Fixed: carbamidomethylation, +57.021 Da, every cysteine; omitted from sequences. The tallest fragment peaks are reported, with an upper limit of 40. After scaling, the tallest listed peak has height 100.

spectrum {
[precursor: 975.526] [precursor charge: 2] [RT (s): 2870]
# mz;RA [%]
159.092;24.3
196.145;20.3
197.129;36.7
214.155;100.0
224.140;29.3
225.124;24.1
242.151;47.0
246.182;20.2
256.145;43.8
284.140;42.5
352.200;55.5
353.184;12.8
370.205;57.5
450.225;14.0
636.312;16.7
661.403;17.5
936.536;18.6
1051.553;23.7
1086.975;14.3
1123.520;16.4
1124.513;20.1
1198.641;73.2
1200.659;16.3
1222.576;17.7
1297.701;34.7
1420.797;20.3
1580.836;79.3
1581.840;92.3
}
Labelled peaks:
246.182 y2
936.536 y8
1051.553 y9
1198.641 y10
1297.701 y11
1580.836 y13
242.151 b2
370.205 b3
224.140 b2-H2O
225.124 b2-NH3
352.200 b3-H2O
353.184 b3-NH3
636.312 b5-NH3
214.155 a2
256.145 PW-CO internal
284.140 PW internal
159.092 W immonium
1581.840 y13 13C
Peptide call: QIQPWVFDYISDVIVK [90%]
Molecular formula: C94H140N20O25
Monoisotopic mass: 1949.0299 Da
Share of listed intensity explained: 80%
Backbone bonds with an ion: 7 of 15
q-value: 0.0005

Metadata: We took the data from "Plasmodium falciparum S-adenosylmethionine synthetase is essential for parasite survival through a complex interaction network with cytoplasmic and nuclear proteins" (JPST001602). Sample conditions: organism: Plasmodium falciparum; strain: NF54; extract: streptavidin pull-down of biotinylated proteins; method: nanoLC-MS/MS Orbitrap Exploris 480 DDA positive mode. The proteins were cleaved with trypsin. Which fragmentation method? HCD.